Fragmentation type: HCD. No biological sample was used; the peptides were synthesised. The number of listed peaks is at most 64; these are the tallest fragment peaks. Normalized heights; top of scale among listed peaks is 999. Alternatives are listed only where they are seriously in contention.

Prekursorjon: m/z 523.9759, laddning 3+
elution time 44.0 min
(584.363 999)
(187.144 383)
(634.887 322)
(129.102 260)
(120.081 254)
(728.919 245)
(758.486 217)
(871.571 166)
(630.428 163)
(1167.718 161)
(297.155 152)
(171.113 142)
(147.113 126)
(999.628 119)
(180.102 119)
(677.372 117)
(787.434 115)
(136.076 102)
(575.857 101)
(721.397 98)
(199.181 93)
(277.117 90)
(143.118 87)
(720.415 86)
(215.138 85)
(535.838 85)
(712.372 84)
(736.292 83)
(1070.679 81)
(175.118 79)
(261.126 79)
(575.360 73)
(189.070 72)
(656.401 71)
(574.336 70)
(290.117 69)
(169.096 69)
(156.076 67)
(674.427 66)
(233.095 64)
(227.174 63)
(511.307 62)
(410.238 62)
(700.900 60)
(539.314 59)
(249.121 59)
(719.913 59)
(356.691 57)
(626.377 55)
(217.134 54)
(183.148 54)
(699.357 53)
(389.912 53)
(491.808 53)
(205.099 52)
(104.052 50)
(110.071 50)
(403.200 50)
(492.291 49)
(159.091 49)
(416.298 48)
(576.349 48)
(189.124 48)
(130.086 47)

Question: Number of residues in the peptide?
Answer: It contains 14 residues.

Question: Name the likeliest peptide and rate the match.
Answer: {"LGMTPAQIQTLLRK": "99%"}

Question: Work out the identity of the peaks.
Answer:
y1: 147.11
y3: 416.30
y5: 630.43
y6: 758.49
y7: 871.57
y8: 999.63
y9(2+): 535.84
y10: 1167.72
y10(2+): 584.36
y11(2+): 634.89
y13(2+): 728.92
b2: 171.11
b4: 403.20
y1-H2O: 129.10
y1-NH3: 130.09
y8-NH3(2+): 491.81
y10-H2O(2+): 575.36
y11-NH3(2+): 626.38
y13-H2O(2+): 719.91
a2: 143.12
PA internal: 169.10
TL-CO internal: 187.14
GM internal: 189.07
LL-CO internal: 199.18
MT-CO internal: 205.10
TL internal: 215.14
LL internal: 227.17
MT internal: 233.10
GMT internal: 290.12
PAQ internal: 297.16
PAQI internal: 410.24
imm. M: 104.05
y10-H2O(2+) isotope: 575.86
y13-H2O(2+) isotope: 720.42

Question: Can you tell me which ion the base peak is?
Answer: The ion observed at m/z 584.363 is y10(2+). It represents the last 10 residues (PAQIQTLLRK), charge 2+.